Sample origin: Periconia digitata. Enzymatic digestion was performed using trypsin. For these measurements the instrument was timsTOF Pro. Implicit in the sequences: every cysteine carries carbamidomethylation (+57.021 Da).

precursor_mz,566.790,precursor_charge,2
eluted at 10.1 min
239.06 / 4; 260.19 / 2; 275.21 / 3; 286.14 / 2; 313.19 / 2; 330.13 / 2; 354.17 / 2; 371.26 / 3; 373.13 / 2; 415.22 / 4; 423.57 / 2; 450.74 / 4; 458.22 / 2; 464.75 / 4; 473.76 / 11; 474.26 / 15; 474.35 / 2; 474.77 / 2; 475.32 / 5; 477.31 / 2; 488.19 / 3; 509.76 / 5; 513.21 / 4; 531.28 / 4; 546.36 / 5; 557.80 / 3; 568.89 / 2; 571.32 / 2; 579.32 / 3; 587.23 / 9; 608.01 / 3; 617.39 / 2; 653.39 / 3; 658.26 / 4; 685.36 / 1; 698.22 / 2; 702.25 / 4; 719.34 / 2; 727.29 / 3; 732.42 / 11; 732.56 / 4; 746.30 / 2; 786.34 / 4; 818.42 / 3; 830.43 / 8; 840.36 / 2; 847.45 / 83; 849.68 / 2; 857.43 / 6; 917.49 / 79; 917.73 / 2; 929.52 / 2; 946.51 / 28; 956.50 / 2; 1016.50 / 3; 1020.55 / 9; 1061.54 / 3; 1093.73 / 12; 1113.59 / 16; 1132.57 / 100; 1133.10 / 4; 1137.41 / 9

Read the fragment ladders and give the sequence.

Precursor m/z 566.790 at 2+ works out to 1131.565 Da neutral mass.

Reading from the C-terminal end, the y series starts at water plus a proton (19.018):
y2 275.21: +256.19 = tentatively K + K
y4 475.32: +200.11 = possibly L/I + S, or T + V (order not shown)
y5 546.36: +71.04 = A
y6 617.39: +71.03 = A
y7 732.42: +115.03 = D
y8 847.45: +115.03 = D
y9 946.51: +99.06 = V
y10 1061.54: +115.03 = D
From the last y ion to the whole peptide (MH+): 71.03 = A

b series (read from the N-terminus; start 1.007, a proton):
b 286.14: +285.13 = possibly E + R, or V + W (order not shown)
b 587.23: +301.09 = possibly D + W (order not shown)
b 658.26: +71.03 = A

Combined: ADVDDAA[200.11 Da][256.19 Da]. These steps give only the mass of each gap.

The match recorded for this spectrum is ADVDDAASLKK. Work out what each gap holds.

SL weighs 200.116, for the gap of 200.11.
KK weighs 256.190, for the gap of 256.19.
The peptide's calculated mass is 1131.577 Da.

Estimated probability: 99%
Fragment assignments: 275.21 [y2+], 286.14 [b3+], 330.13 [internal DVD], 371.26 [y3-NH3+], 373.13 [internal DDAA], 415.22 [y8-H2O++], 464.75 [y9-H2O++], 473.76 [y9++], 475.32 [y4+], 531.28 [y10++], 546.36 [y5+], 587.23 [b6+], 617.39 [y6+], 658.26 [b7+], 727.29 [b8-H2O+], 732.42 [y7+], 830.43 [y8-NH3+], 840.36 [b9-H2O+], 847.45 [y8+], 946.51 [y9+], 1061.54 [y10+], 1132.57 [prec+]